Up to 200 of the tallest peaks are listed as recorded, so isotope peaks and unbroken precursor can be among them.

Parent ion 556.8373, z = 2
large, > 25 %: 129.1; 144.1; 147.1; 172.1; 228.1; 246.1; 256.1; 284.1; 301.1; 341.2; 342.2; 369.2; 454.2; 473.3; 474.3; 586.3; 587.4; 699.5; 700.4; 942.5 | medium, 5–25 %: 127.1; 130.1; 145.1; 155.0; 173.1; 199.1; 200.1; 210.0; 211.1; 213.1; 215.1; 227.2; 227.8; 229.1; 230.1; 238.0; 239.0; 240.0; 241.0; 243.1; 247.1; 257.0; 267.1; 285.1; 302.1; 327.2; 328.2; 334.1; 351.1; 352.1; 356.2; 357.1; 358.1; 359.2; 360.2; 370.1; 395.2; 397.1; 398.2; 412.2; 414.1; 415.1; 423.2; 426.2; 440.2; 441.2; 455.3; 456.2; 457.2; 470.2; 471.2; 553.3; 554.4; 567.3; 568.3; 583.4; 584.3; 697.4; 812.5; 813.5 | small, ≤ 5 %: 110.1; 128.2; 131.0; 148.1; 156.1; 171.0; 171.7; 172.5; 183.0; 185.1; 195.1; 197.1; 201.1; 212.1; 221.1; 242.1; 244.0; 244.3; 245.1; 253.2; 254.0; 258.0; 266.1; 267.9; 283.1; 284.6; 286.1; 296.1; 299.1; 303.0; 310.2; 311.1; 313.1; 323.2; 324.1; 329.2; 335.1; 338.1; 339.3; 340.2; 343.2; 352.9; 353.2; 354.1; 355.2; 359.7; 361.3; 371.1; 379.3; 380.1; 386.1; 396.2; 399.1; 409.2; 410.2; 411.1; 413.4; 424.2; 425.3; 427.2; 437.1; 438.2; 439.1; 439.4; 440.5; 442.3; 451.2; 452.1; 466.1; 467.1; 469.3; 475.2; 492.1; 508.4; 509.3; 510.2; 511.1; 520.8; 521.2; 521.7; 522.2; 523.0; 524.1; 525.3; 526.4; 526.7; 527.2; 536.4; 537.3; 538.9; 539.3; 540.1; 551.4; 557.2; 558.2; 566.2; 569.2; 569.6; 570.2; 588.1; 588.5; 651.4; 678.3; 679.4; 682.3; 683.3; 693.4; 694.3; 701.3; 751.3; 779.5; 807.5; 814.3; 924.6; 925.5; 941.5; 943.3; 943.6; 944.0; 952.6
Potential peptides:
  [Carbamyl]-QELLINLVK 90%
Modifications: carbamylation on the N-terminus; Formula: C50H89N13O15; Theoretical neutral mass: 1111.6601 Da; Mass error: -0.1 ppm; Matched intensity: 35%; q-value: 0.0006; Order taken from the database: none
Annotation:
147.1  y1
246.1  y2
359.2  y3
473.3  y4
586.3  y5
699.5  y6
172.1  b1
301.1  b2
414.1  b3
527.2  b4
129.1  y1-H2O
228.1  y2-H2O
341.2  y3-H2O
284.1  b2-NH3
397.1  b3-NH3
144.1  a1

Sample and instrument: The peptides come from proteins digested with trypsin. How were the ions fragmented? By HCD. Fragment tolerance: 0.5 m/z.